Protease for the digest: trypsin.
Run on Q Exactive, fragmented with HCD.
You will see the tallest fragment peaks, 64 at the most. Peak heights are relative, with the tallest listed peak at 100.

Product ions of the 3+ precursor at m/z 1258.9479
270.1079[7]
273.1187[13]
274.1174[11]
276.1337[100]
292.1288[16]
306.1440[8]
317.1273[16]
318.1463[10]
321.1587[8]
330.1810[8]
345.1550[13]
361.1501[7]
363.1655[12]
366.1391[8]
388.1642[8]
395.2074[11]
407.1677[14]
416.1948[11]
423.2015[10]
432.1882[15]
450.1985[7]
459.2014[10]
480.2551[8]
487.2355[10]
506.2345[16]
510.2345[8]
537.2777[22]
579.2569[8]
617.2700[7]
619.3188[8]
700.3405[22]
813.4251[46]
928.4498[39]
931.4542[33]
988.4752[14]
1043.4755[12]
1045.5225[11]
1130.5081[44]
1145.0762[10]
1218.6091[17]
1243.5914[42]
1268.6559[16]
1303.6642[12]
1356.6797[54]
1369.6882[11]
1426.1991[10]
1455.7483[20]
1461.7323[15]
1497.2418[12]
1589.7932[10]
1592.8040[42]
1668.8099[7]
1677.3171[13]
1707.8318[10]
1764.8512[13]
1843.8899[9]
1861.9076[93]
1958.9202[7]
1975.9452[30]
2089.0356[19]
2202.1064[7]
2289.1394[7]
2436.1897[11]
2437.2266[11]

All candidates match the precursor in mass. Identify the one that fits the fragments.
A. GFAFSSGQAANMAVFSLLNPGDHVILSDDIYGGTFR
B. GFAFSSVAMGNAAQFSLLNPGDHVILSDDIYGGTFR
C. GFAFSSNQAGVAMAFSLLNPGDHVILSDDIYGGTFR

Answer: A
Matched b and y fragment ions: 30 for A, 27 for B and 27 for C.

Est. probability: 99%
Fragment matches:
276.13,b3
1861.91,y17
1356.68,y12
813.43,y7
1130.51,y10
1243.59,y11
1592.80,y14
928.45,y8
931.45,y17++
1975.95,y18
537.28,y5
700.34,y6
1455.75,y13
2089.04,y19
1218.61,y22++
506.23,int PGDHV
317.13,int ANM
1461.73,y27++
407.17,int PGDH
988.48,y18++
273.12,int SGQ
1764.85,y16
1303.66,y24++
363.17,int GGTF
1497.24,y28++
1043.48,y9
416.19,int NMAV
395.21,a4
1426.20,y26++
1589.79,y30++
1707.83,y15
423.20,b4
1145.08,y21++
1843.89,y17-H2O
510.23,b5
619.32,int PGDHVI
388.16,int AANM
480.26,y4
306.14,int AFS
579.26,b6-H2O
270.11,int PGD
1958.92,y18-NH3
2202.11,y20
2289.14,y21